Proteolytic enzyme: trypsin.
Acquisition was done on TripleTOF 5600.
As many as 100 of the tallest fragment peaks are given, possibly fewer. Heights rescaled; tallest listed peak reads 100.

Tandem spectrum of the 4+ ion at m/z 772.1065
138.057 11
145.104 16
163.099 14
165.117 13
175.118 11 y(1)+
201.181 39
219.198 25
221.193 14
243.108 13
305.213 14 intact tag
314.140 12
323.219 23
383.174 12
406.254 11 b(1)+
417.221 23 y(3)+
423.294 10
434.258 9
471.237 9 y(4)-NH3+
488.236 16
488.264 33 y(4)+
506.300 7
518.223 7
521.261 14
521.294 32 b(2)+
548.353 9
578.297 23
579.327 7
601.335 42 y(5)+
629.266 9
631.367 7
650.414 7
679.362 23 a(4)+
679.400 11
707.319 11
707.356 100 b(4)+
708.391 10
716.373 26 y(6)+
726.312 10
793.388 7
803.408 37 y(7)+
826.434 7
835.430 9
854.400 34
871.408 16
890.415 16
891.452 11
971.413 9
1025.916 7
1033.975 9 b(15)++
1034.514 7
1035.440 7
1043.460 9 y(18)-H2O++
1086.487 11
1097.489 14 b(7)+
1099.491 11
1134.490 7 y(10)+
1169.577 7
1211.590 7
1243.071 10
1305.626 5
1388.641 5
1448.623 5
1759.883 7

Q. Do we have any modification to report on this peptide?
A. Yes, record an iTRAQ 8-plex tag on the N-terminus.

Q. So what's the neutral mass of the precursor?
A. Taking the proton mass 1.00728 off the m/z and then multiplying by 4 gives 3084.397 Da.

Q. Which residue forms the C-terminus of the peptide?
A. Arginine, i.e. R.

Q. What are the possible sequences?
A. (itraq8)-TDGEFQDNNLRENNDESSDIAQNR
Match confidence: 0.99

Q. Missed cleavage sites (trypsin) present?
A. The missed-cleavage count is 1, with no cut after R11.

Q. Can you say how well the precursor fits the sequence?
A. Since the calculated m/z is 772.1054, the error works out to +1.5 ppm.

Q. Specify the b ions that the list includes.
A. b1, b2, b4, b7 and b15.

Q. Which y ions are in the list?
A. y1, y3, y4, y5, y6, y7 and y10.